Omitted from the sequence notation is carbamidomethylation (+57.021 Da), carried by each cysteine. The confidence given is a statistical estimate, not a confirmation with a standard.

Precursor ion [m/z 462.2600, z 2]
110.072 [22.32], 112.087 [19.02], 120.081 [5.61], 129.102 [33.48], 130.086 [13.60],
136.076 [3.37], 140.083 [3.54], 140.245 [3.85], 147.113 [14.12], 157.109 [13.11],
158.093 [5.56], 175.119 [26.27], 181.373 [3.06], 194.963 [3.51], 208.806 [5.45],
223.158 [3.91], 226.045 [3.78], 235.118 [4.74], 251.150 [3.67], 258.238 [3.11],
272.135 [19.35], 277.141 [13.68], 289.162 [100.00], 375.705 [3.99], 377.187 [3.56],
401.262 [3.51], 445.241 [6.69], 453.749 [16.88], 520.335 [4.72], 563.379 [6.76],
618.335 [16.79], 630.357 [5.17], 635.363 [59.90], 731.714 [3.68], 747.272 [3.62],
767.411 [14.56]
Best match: RHIIDNR (prob. 0.90)
Formula: C38H66N16O11
Error: -4.6 ppm
Share of listed intensity explained: 71%
Cleavages seen: 5 of 6
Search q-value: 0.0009
From protein: Septin-2 (SEPTIN2, Q15019)
Location: 139-145
Protein's organism: Homo sapiens
Interpreted peaks: 110.072: H immonium | 112.087: R-NH3 immonium | 157.109: y1-H2O | 158.093: y1-NH3 | 175.119: y1 | 251.150: int(HI) | 272.135: y2-NH3 | 277.141: b2-NH3 | 289.162: y2 | 453.749: parent-NH3²⁺ | 520.335: b4 | 618.335: b5-NH3 | 630.357: y5 | 635.363: b5 | 767.411: y6

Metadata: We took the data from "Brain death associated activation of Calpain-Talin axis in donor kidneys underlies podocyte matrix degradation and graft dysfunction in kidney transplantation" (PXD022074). Species: Homo sapiens. The study asks whether proteolytic degradation of podocyte cytoskeletal proteins in kidneys donated after brain death relates to post-transplant graft dysfunction. Pooled donor kidney biopsies from suboptimal and good outcome groups were separated by SDS-PAGE, and gel lanes were cut into slices for protein topography and migration analysis (PROTOMAP). Each pool was run in two aliquot lanes. Conditions of this sample: run type: fraction series; material: kidney cortex biopsy, pooled; fraction: gel slice 15. The sample was digested using trypsin. The instrument in this experiment was Q Exactive HF.